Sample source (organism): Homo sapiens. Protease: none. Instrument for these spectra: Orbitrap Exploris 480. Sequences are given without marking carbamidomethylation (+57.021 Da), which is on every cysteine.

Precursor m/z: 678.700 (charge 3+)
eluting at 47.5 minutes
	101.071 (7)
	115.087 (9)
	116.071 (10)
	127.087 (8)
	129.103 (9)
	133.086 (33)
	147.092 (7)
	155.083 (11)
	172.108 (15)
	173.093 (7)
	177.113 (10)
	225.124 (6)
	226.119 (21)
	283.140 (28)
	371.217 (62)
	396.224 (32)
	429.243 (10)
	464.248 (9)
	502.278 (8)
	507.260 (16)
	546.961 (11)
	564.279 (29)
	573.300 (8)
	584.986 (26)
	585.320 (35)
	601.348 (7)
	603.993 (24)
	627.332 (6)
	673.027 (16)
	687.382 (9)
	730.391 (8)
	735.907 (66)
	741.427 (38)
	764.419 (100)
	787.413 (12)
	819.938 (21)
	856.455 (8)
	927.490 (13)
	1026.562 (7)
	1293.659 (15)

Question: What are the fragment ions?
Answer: 116.07 [y1 +P] | 173.09 [y2 +G] | 429.24 [y4 +KQ] | 741.43 [y7 +PSK] | 371.22 [y7²⁺] | 856.46 [y8 +D] | 927.49 [y9 +A] | 464.25 [y9²⁺] | 1026.56 [y10 +V] | 687.38 [y13²⁺ +PHL] | 735.91 [y14²⁺ +P] | 764.42 [y15²⁺ +G] | 584.99 [y17³⁺ +PQ] | 603.99 [y18³⁺ +G] | 225.12 [b2 +[-17.0265]-QL] | 507.26 [b5 +GPQ] | 564.28 [b6 +G] | 1293.66 [b13] | 155.08 [y2-H2O] | 283.14 [y3-H2O] | 819.94 [y16-NH3²⁺] | 673.03 [prec-NH3³⁺] | 226.12 [internal PQ] | 396.22 [internal LGPQ] | 101.07 [imm. Q] | 585.32 [y17³⁺ M+1]

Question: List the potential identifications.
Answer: [-17.0265]-QLGPQGPPHLVADPSKKQGP [99%]